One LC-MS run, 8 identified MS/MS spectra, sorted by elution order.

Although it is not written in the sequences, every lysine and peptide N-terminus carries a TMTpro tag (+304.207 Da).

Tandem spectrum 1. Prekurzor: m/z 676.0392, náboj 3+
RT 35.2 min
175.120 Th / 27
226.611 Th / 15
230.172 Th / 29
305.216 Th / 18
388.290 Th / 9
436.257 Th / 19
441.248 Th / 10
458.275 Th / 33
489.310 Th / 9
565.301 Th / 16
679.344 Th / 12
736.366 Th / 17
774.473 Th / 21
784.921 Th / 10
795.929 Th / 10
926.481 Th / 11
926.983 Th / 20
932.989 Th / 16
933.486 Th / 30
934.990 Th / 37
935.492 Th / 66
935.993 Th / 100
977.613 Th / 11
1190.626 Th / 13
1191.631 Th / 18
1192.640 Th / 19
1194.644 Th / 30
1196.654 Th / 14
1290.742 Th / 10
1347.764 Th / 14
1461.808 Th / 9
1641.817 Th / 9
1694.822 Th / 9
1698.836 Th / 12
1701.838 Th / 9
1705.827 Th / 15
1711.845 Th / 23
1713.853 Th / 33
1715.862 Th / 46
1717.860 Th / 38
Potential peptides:
1. MENGPSESKPVSR: high, 99%
Modified residues: only the fixed ones; Chemical formula: C73[13C]14H146N20[15N]4O28S; Share of listed intensity explained: 26%; Order not shown by the fragments: P5-E7, S8-K9, P10-S12
Labelled peaks:
y4	458.275
y1	175.120
b1	436.257
cleaved tag	305.216
b4	736.366
b2	565.301
y10	1347.764
b3	679.344
y6	977.613
y9	1290.742
y4-17	441.248
b9^2+	784.921
y12^2+	795.929
y6^2+	489.310
y11	1461.808

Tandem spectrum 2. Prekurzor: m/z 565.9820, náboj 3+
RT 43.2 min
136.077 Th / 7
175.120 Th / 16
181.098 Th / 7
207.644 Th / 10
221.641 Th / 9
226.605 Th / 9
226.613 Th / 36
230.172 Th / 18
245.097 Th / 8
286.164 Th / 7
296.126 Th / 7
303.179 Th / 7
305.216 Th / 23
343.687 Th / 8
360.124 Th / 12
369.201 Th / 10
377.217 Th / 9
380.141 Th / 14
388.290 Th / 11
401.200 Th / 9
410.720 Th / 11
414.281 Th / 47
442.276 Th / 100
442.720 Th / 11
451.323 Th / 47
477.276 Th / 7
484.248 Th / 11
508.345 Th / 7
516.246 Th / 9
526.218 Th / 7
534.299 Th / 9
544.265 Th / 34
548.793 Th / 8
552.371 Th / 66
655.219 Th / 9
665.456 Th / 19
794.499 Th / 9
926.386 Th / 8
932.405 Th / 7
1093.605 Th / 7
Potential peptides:
1. HPM(+15.99)DTEITK: high, 99%
Modified residues: oxidation on M3; Chemical formula: C61[13C]14H124N14[15N]4O23S; Share of listed intensity explained: 56%; Order not shown by the fragments: P2-M3
Labelled peaks:
b1	442.276
y2	552.371
a1	414.281
y1	451.323
cleaved tag	305.216
y3	665.456
internal-PM(+15.99)D	360.124
b5-18^2+	442.720
y4	794.499
b4^2+	401.200
b6^2+	516.246
b1^2+	221.641
b3^2+	343.687
internal-PM(+15.99)	245.097

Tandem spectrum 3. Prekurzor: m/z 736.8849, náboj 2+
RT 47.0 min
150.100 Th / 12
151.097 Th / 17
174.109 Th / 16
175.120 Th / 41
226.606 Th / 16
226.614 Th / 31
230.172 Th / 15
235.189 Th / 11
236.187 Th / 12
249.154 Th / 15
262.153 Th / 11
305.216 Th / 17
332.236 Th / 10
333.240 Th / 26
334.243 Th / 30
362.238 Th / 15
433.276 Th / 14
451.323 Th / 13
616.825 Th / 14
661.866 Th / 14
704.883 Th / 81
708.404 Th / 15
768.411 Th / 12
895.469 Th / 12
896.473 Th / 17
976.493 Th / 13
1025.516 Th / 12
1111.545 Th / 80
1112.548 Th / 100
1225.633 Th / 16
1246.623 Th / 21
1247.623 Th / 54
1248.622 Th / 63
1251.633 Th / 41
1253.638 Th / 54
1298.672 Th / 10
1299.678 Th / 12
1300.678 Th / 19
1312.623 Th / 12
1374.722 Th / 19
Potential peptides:
1. QFQLM(+15.99)ENSR: fairly high, 90%
Modified residues: oxidation on M5; Chemical formula: C56[13C]7H102N16[15N]2O20S; Share of listed intensity explained: 18%; Order not shown by the fragments: F2-Q3, L4-N7
Labelled peaks:
parent-64^2+	704.883
y1	175.120
cleaved tag	305.216
b3	708.404
b1	433.276
y2	262.153

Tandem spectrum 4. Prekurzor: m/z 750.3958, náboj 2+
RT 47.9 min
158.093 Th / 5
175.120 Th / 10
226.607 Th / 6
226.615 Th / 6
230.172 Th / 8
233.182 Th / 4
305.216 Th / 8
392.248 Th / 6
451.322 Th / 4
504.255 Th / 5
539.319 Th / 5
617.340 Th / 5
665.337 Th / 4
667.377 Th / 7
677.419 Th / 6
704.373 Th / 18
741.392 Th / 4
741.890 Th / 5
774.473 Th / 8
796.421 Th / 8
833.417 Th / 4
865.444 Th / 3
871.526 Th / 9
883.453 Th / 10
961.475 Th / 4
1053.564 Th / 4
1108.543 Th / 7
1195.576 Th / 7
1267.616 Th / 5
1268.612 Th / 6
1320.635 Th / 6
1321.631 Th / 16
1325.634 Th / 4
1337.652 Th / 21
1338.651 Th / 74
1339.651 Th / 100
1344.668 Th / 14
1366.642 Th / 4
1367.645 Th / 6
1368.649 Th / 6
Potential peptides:
1. SFQESLGQGSR: high, 99%
Modified residues: only the fixed ones; Chemical formula: C57[13C]7H103N17[15N]2O22; Share of listed intensity explained: 26%; Order not shown by the fragments: Q8-S10
Labelled peaks:
y7	704.373
y1	175.120
b5	883.453
cleaved tag	305.216
b4	796.421
y10	1108.543
b3	667.377
b1	392.248
y5	504.255
parent-17^2+	741.890
y1-17	158.093
b2	539.319
y6	617.340
b7	1053.564
y9	961.475
parent-18^2+	741.392
y8	833.417
b5-18	865.444

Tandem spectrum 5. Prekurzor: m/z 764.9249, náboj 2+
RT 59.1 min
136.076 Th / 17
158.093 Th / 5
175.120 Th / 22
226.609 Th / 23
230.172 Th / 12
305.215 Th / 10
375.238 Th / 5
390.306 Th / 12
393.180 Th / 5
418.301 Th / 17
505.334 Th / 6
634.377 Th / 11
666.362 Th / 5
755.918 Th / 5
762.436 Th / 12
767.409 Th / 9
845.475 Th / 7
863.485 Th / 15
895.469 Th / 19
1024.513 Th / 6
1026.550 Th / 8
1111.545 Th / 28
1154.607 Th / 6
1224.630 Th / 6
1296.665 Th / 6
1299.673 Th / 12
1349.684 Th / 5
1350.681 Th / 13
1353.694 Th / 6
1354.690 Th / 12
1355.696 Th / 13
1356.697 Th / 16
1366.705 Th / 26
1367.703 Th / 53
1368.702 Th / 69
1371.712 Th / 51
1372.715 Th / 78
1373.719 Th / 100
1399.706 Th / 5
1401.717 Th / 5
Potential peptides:
1. ISEQTYQLSR: high, 99%
Modified residues: only the fixed ones; Chemical formula: C60[13C]7H110N16[15N]2O22; Share of listed intensity explained: 31%; Order not shown by the fragments: L8-S9
Labelled peaks:
y9	1111.545
y1	175.120
y7	895.469
immonium Y	136.076
b1	418.301
b5	863.485
a1	390.306
b4	762.436
b3	634.377
cleaved tag	305.215
y6	767.409
b6	1026.550
b5-18	845.475
b2	505.334
y8	1024.513
b7	1154.607
internal-QTY	393.180
y3	375.238
y5	666.362
parent-18^2+	755.918
y1-17	158.093

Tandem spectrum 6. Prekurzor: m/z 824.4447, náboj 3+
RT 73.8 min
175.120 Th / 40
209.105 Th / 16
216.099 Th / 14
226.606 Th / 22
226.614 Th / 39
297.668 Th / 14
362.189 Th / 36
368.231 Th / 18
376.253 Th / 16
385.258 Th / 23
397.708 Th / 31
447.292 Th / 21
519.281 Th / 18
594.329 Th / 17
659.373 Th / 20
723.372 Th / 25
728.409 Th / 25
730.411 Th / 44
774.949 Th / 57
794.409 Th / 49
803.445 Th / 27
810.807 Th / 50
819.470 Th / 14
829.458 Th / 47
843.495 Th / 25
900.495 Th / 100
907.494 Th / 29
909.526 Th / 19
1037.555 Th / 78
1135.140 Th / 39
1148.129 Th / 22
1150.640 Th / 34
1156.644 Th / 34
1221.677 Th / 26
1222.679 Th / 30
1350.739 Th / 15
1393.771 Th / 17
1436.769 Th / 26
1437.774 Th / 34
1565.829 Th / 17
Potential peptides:
1. AAM(+15.99)EALQSQALHATSQQPLR: high, 99%
Modified residues: oxidation on M3; Chemical formula: C98[13C]7H176N30[15N]2O34S; Share of listed intensity explained: 63%; Order not shown by the fragments: S8-Q9, S15-Q17, P18-L19
Labelled peaks:
y8	900.495
y9	1037.555
b5	794.409
y7	829.458
b5-64	730.411
y1	175.120
y10	1150.640
y13 13C	1437.774
y11 13C	1222.679
b6	907.494
y13	1436.769
y11	1221.677
b4	723.372
y6	728.409
b6-64	843.495
y3	385.258
b2	447.292
b4-64	659.373
y3-17	368.231
y9^2+	519.281
b3	594.329
b1	376.253
internal-HA	209.105
internal-QS	216.099

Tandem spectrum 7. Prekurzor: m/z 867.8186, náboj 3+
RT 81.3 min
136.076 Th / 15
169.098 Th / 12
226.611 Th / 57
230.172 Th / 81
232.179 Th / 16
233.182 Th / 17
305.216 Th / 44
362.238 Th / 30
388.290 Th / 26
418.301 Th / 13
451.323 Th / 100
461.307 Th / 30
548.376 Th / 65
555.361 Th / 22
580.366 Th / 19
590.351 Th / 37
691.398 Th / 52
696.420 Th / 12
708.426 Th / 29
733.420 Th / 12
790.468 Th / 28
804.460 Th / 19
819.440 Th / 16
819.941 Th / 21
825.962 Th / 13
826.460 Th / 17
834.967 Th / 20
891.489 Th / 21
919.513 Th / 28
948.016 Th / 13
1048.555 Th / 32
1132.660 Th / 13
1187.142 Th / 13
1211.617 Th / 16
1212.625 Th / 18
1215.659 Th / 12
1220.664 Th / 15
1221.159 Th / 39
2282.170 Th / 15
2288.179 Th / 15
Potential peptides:
1. GVETVEEYSYKQEK: high, 99%
Modified residues: only the fixed ones; Chemical formula: C98[13C]21H188N20[15N]6O37; Share of listed intensity explained: 45%; Order not shown by the fragments: S9-K11
Labelled peaks:
y1	451.323
b4	691.398
cleaved tag	305.216
b3	590.351
b7	1048.555
b2	461.307
b1	362.238
y3	708.426
b5	790.468
b6	919.513
y2	580.366
b8 13C	1212.625
b8	1211.617
immonium Y	136.076

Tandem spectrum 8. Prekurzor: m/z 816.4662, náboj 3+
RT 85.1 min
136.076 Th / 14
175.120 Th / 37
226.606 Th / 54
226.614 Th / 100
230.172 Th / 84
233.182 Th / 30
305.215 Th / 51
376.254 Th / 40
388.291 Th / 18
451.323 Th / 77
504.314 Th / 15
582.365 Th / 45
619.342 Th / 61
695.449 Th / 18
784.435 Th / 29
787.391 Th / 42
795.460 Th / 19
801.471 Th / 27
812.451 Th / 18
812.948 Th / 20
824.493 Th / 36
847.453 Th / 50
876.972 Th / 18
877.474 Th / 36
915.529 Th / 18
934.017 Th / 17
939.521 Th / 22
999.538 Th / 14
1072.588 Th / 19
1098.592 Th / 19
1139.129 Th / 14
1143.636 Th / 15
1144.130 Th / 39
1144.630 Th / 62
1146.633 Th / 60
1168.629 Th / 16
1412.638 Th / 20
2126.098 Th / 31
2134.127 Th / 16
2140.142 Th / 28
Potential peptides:
1. AQDLDKTQDELMK: high, 99%
Modified residues: only the fixed ones; Chemical formula: C87[13C]21H182N20[15N]6O34S; Share of listed intensity explained: 39%; Order not shown by the fragments: L4-D5, T7-Q8
Labelled peaks:
y1	451.323
b3	619.342
cleaved tag	305.215
b5	847.453
y2	582.365
b1	376.254
b10^2+ 13C	877.474
y4	824.493
y5	939.521
b9^2+ 13C	812.948
b10^2+	876.972
b9^2+	812.451
y3	695.449
y7	1168.629
b2	504.314

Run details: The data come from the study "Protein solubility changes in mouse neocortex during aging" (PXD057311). Origin (species): Mus musculus. Conditions of this sample: run type: fraction series; material: neocortex; fraction: basic pH fraction 64. Cleavage enzyme: trypsin. Measured on Orbitrap Exploris 480 (HCD).